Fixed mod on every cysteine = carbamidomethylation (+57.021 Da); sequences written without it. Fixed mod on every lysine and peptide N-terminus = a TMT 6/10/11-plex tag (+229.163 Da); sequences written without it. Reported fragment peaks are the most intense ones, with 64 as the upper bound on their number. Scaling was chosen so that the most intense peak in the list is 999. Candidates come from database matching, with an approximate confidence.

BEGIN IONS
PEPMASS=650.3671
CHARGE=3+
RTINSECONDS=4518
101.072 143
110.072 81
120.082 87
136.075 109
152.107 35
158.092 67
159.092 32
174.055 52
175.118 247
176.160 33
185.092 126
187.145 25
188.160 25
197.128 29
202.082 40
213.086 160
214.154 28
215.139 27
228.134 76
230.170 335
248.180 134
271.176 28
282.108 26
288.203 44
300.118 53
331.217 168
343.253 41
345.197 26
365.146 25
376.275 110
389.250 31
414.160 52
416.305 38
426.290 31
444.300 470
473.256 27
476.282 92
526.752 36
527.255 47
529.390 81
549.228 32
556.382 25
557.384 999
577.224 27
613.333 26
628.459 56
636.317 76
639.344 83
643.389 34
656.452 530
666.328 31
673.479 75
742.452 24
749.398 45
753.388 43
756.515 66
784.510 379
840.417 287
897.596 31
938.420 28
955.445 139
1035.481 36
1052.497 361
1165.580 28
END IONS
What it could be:
* TLLVQLPDSNYSTLR (prob. 99%)
Modified residues: only the fixed ones
Monoisotopic mass: 1948.0832 Da
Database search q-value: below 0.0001
Protein: GEM-interacting protein (Gmip, Q6PGG2)
Organism: Mus musculus
Measured neutral mass: 1948.079 Da
Peak assignments: 175.118 (y1) | 288.203 (y2) | 389.250 (y3) | 476.282 (y4) | 639.344 (y5) | 753.388 (y6) | 840.417 (y7) | 955.445 (y8) | 1052.497 (y9) | 526.752 (y9 2+) | 1165.580 (y10) | 331.217 (b1) | 444.300 (b2) | 557.384 (b3) | 656.452 (b4) | 784.510 (b5) | 897.596 (b6) | 158.092 (y1-NH3) | 271.176 (y2-NH3) | 938.420 (y8-NH3) | 426.290 (b2-H2O) | 416.305 (a2) | 529.390 (a3) | 628.459 (a4) | 756.515 (a5) | 185.092 (internal-PD-CO) | 187.145 (internal-TL-CO) | 197.128 (internal-TL-H2O) | 202.082 (internal-SN) | 213.086 (internal-PD) | 215.139 (internal-TL) | 228.134 (internal-VQ) | 282.108 (internal-PDS-H2O) | 300.118 (internal-PDS) | 365.146 (internal-SNY) | 414.160 (internal-PDSN) | 577.224 (internal-PDSNY) | 101.072 (imm Q) | 136.075 (imm Y) | 230.170 (tag ion) | 527.255 (y9 2+ iso1)

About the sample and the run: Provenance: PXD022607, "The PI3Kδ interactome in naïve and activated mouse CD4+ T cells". The sample was prepared from Mus musculus. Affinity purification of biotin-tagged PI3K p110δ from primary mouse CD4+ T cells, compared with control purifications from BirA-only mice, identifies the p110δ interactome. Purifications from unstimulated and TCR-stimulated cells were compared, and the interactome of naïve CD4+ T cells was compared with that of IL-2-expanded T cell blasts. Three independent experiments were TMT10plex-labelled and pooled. Sample details: material: CD4+ T cell blasts; extract: streptavidin affinity purification; mixed: p110δ-AviTag vs control pull-down, unstimulated vs TCR-stimulated. The sample was digested using trypsin. How were the spectra acquired? On Q Exactive Plus, using HCD.